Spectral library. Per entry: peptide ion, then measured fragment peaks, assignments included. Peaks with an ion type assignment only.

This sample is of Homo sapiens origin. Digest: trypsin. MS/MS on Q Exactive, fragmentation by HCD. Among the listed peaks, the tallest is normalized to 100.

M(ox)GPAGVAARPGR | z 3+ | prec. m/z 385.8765
127.088	5	internal GP-CO
141.067	11	b2-CH4SO
141.103	13	internal PA-CO
155.083	13	internal GP
158.094	5	y1-NH3
169.098	7	internal PA
175.120	54	y1
177.070	21	a2
205.066	13	b2
226.121	12	internal GPA
283.142	5	internal GPAG
314.191	13	y6^2
317.855	19	y10^3
329.195	35	y3
363.724	5	y7^2
364.542	35	precursor-CH4SO^3
392.236	75	y8^2
427.755	100	y9^2
468.269	11	y4-NH3
476.282	82	y10^2
504.791	50	y11^2
539.309	11	y5-NH3
610.345	39	y6-NH3
627.369	19	y6
766.436	15	y8-NH3
783.463	11	y8
837.472	6	y9-NH3
Est. probability: 0.99

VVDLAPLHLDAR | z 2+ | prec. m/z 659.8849
171.150	33	a2
175.120	85	y1
199.146	16	b2
246.158	60	y2
300.156	13	internal DLA
314.173	53	b3
611.326	12	y5
821.469	100	y7
892.515	13	y8
Est. probability: 0.99

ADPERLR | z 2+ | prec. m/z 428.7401
159.077	2	a2
175.121	9	y1
187.073	2	b2
227.105	1	internal PE
288.205	2	y2
327.193	13	y5-NH3^2
335.706	100	y5^2
383.206	3	internal PER
384.707	2	y6-NH3^2
556.325	5	y4-NH3
653.382	4	y5-NH3
670.407	2	y5
Est. probability: 0.85

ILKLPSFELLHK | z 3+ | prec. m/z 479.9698
120.082	61	immonium F
129.103	100	y1-H2O
130.087	11	y1-NH3
147.114	13	y1
199.182	31	a2
227.177	9	b2
266.163	14	y2-H2O
284.174	26	y2
355.271	18	b3
397.260	14	y3
461.207	10	internal PSFE
468.359	4	b4
485.775	13	y8^2
510.344	13	y4
574.291	12	internal PSFEL
639.385	13	y5
687.375	4	internal PSFELL
786.456	10	y6
873.485	5	y7
952.536	5	y8-H2O
970.545	45	y8
1083.628	10	y9
Est. probability: 0.99

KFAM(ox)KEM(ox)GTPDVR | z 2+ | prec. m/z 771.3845
175.120	17	y1
257.162	2	y2-NH3
274.190	100	y2
430.248	8	b4-CH4SO
486.274	8	y4
558.342	4	b5-CH4SO
644.336	8	y6
675.330	3	b12-H2O^2
727.380	9	y7-CH4SO
739.384	29	precursor-CH4SO^2
739.884	31	precursor-CH4SO^2 iso1
751.387	2	b6
791.377	2	y7
856.427	9	y8-CH4SO
920.414	5	y8
984.521	4	y9-CH4SO
1131.555	4	y10-CH4SO
1204.578	11	b11-CH4SO
1268.580	4	b11
Est. probability: 0.99

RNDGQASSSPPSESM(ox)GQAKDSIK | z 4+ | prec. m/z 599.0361
129.104	50	y1-H2O
130.088	20	y1-NH3
147.114	36	y1
157.098	19	internal SP-CO
185.093	14	internal SP
200.141	11	internal AK
286.135	13	b5^2
321.654	22	b6^2
347.231	19	y3
386.181	28	b3
443.203	30	b4
462.263	15	y4
497.582	41	y14^3
540.772	29	y10^2
543.265	16	a5
571.262	100	b5
614.302	22	a6
642.300	59	b6
648.816	10	y12^2
661.390	11	y6
665.342	27	y13-CH4SO^2
697.341	54	y13^2
711.324	18	b7-H2O
713.868	49	y14-CH4SO^2
729.328	22	b7
737.362	11	y14-NH3^2
745.868	85	y14^2
798.354	22	b8-H2O
816.374	11	b8
846.472	13	y8
875.407	20	a9
885.387	18	b9-H2O
903.388	24	b9
1393.674	11	y13
Est. probability: 0.99